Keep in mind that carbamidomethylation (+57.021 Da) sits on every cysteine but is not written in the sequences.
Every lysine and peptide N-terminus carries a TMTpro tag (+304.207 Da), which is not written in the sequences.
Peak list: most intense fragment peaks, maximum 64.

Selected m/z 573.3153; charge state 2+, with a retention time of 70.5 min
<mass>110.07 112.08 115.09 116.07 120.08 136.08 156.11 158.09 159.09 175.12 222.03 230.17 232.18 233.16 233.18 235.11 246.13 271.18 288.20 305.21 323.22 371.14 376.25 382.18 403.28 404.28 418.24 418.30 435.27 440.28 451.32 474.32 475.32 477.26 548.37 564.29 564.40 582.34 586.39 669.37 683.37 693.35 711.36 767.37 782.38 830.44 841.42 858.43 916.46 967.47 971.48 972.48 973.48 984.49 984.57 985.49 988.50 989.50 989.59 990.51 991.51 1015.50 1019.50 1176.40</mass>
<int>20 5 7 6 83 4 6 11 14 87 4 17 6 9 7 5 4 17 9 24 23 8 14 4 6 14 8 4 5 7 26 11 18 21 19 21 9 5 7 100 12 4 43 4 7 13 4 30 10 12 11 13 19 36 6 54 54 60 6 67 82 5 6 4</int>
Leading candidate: GDSFFIR
Certainty: firm
Close rivals: nothing close
Chemical formula: C47[13C]7H81N11[15N]2O14
Intensity explained: 41%
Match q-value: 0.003
Taxon: Homo sapiens
Precursor neutral mass: 1144.616 Da
Order taken from the database: G1-D2
Assigned peaks: 175.12 y1 +R, 288.20 y2 +I, 435.27 y3 +F, 582.34 y4 +F, 669.37 y5 +S, 477.26 b2 +GD, 564.29 b3 +S, 711.36 b4 +F, 858.43 b5 +F, 158.09 y1-NH3, 271.18 y2-NH3, 418.24 y3-NH3, 767.37 y6-NH3, 693.35 b4-H2O, 683.37 a4, 830.44 a5, 382.18 int(SFF), 120.08 immonium F, 305.21 tag ion

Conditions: This sample is of Homo sapiens origin. Protease used: trypsin. These are HCD spectra acquired on Orbitrap Exploris 480.